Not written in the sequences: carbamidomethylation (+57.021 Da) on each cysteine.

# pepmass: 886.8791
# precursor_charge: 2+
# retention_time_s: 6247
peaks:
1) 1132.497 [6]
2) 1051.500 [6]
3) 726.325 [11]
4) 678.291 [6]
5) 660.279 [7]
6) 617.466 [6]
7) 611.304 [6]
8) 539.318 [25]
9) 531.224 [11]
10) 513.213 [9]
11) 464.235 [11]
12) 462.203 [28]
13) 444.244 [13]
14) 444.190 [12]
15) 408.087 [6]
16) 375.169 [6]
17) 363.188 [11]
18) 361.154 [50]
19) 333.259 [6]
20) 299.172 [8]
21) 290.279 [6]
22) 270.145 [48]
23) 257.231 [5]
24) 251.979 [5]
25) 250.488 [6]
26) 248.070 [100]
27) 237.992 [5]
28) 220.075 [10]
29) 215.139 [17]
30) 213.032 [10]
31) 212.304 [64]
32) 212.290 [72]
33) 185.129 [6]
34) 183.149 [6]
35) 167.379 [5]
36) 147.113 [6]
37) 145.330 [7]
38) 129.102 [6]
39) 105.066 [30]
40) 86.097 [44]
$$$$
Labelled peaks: 147.113 (y1 +K); 363.188 (y3 +TD); 464.235 (y4 +T); 611.304 (y5 +F); 726.325 (y6 +D); 248.070 (b2 +SC); 361.154 (b3 +L); 462.203 (b4 +T); 129.102 (y1-H2O); 444.190 (b4-H2O); 531.224 (b5-H2O); 678.291 (b6-H2O); 220.075 (a2); 215.139 (int. LT); 375.169 (int. CLT); 86.097 (immonium L/I)
Top hit: SCLTSFYGMDFTTDK
Match confidence: 0.99
PTMs: only the fixed ones
Molecular formula: C77H113N17O27S2
Theoretical neutral mass: 1771.7433 Da
Mass error: +0.2 ppm
Backbone bonds with an ion: 8 of 14
From protein: Small ribosomal subunit protein eS1 (RPS1, J9VLP5)
Taxon: Cryptococcus neoformans
Measured neutral mass: 1771.744 Da
Stretches of unproven order: S1-C2, S5-M9, T13-D14

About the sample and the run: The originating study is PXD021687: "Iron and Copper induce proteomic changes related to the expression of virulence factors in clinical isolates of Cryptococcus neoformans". The sample derives from Cryptococcus neoformans VNI. Sample details: strain: clinical isolate 2807 (VNI); material: cytoplasmic protein extract of yeast cells; medium: minimal medium. Digestion of the proteins employed trypsin. Source instrument: Q Exactive HF.